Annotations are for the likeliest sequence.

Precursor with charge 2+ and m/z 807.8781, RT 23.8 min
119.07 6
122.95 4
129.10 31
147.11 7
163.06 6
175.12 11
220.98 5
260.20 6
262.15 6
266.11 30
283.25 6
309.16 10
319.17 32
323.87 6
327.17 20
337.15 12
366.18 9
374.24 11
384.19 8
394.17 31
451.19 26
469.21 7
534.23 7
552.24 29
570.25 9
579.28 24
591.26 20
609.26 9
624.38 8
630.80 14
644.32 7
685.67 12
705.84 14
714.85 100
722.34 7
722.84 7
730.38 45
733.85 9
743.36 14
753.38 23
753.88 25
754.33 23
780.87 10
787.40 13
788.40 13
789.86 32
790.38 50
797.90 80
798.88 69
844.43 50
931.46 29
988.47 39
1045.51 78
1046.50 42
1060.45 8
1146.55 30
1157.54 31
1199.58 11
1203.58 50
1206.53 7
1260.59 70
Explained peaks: 175.12 (y1), 262.15 (y2), 319.17 (y3), 730.38 (y8), 787.40 (y9), 844.43 (y10), 931.46 (y11), 988.47 (y12), 1045.51 (y13), 1146.55 (y14), 1203.58 (y15), 1260.59 (y16), 630.80 (y16++), 714.85 (y18++), 743.36 (y19++), 469.21 (b6), 570.25 (b7), 705.84 (y18-H2O++), 266.11 (b3-H2O), 337.15 (b4-H2O), 394.17 (b5-H2O), 451.19 (b6-H2O), 552.24 (b7-H2O), 609.26 (b8-H2O), 798.88 (precursor-H2O++), 384.19 (PAGGT internal)
Likeliest peptide: EGPAGGTGGSGGPGGSLGSR
Reliability: secure, 99%
Other possibilities: n/a
PTMs: none | Intensity explained: 59% | Bonds covered: 14 of 19 | Source protein: SH3 and multiple ankyrin repeat domains protein 1 (SHANK1, Q9Y566) | Residues: 525-544 | Neutral mass: 1613.742 Da | Stretches of unproven order: P3-A4, P13-L17

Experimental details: The sample derives from Homo sapiens. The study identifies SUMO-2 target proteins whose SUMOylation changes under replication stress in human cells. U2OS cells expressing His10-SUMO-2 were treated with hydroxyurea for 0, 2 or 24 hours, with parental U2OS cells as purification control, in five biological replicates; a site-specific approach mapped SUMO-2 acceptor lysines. Recorded for this sample: strain: U2OS; treatment: hydroxyurea; time: 24 h; extract: His10-SUMO-2 conjugate purification (denaturing). Enzyme used for proteolysis: trypsin. Fragmentation | HCD.